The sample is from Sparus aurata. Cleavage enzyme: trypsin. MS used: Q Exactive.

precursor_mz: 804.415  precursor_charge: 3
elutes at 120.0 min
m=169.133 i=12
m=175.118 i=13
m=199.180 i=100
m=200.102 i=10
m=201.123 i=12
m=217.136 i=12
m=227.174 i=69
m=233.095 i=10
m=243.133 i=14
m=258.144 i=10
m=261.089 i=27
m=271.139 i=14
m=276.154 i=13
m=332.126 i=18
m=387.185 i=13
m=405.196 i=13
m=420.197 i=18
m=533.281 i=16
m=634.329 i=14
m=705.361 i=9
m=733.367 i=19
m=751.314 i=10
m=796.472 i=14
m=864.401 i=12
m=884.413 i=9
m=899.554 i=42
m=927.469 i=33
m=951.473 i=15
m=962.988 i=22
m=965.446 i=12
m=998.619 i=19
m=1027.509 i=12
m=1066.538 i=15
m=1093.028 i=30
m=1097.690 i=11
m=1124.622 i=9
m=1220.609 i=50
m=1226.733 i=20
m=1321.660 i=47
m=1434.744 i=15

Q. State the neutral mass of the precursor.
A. Evaluating 3 × (m/z − 1.00728) gives 2410.223 Da.

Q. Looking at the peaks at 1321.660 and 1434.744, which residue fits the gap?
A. Spacing 113.084 -> leucine or isoleucine (L/I), residue mass 113.084.

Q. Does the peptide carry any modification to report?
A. Nope.

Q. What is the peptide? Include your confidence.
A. LLMEAPANHITPTAFANTIEEK, probability 99%

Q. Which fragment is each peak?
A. 199.180 (a2), 227.174 (b2), 233.095 (int ME-CO), 243.133 (int IE), 258.144 (y2-H2O), 261.089 (int ME), 276.154 (y2), 332.126 (int MEA), 387.185 (y3-H2O), 405.196 (y3), 420.197 (int PANH), 533.281 (int PANHI), 634.329 (int PANHIT), 733.367 (y6), 927.469 (y17^2+), 951.473 (y8), 962.988 (y18^2+), 1027.509 (y19^2+), 1093.028 (y20^2+), 1220.609 (y11), 1321.660 (y12), 1434.744 (y13)

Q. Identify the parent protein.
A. Cytosol aminopeptidase (LAP3, A0A671YJU8), residues 200 to 221.

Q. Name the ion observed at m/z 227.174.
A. The signal at m/z 227.174 is annotated b2: the first 2 residues (LL), charge 1+.

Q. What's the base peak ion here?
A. Peak m/z 199.180 -> a2: the first 2 residues (LL), charge 1+, minus CO.